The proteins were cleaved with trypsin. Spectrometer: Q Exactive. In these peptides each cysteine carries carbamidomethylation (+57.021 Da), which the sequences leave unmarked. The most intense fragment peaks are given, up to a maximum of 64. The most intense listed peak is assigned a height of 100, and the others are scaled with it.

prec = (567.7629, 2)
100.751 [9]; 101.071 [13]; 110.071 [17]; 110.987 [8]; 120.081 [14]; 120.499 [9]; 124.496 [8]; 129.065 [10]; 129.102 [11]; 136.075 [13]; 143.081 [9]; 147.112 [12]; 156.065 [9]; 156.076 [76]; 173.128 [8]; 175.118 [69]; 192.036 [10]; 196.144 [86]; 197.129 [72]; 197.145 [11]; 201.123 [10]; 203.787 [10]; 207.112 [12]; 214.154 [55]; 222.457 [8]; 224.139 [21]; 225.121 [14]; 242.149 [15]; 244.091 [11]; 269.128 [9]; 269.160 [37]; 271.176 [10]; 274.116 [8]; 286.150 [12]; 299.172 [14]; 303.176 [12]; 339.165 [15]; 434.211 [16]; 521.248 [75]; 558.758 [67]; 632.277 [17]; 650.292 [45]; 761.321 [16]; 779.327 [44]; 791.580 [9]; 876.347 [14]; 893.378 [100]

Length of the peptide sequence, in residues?
A total of 9 residues.

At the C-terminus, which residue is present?
R (arginine).

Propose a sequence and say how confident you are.
QLNEESMQR
ID confidence: secure

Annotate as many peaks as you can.
mz,ion
175.118,y1+
303.176,y2+
434.211,y3+
521.248,y4+
650.292,y5+
779.327,y6+
893.378,y7+
242.149,b2+
286.150,y2-NH3+
632.277,y5-H2O+
761.321,y6-H2O+
876.347,y7-NH3+
224.139,b2-H2O+
225.121,b2-NH3+
339.165,b3-NH3+
101.071,a1+
214.154,a2+
558.758,prec-H2O++
244.091,internal-NE